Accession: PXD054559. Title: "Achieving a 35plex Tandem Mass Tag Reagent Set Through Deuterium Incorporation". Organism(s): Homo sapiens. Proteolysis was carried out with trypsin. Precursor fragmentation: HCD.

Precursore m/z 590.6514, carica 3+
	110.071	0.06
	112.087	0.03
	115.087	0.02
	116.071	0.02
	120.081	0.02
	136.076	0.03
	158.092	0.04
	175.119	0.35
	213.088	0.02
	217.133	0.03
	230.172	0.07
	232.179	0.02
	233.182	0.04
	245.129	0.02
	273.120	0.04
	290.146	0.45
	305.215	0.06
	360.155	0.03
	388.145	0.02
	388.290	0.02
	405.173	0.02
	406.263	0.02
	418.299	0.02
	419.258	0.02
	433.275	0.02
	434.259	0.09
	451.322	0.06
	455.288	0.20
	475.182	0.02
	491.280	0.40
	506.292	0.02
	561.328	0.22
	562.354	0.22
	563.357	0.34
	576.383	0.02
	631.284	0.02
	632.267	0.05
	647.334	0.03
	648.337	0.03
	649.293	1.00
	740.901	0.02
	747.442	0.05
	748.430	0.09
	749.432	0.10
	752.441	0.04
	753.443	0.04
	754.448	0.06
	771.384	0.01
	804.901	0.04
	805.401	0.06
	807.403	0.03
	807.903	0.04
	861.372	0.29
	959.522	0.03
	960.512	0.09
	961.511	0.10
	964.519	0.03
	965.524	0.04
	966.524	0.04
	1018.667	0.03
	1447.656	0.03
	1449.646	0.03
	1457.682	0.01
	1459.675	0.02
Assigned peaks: 175.119 -> y1, 290.146 -> y2, 405.173 -> y3, 649.293 -> y5, 861.372 -> y7, 455.288 -> b3(2+), 561.328 -> b5(2+), 740.901 -> b8(2+), 158.092 -> y1-NH3, 273.120 -> y2-NH3, 388.145 -> y3-NH3, 631.284 -> y5-H2O, 632.267 -> y5-NH3, 213.088 -> internal-DP, 217.133 -> internal-PF-CO, 245.129 -> internal-PF, 360.155 -> internal-DPF, 475.182 -> internal-DPFD, 112.087 -> Imm-R-NH3, 120.081 -> Imm-F, 305.215 -> whole tag
Suggested sequence: (tmtpro)-K(tmtpro)GDPDPFDDR, 98%
Mods: a TMTpro tag on the N-terminus and a TMTpro tag on K1
Theoretical neutral mass: 1768.9241 Da
Precursor error: +4.7 ppm
Explained intensity: 53%
Cleavages seen: 5 of 9
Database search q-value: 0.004
Organism: Homo sapiens
Measured neutral mass: 1768.932 Da
Order not fixed by the main ion series: K1-D3, P4-D5, P6-F7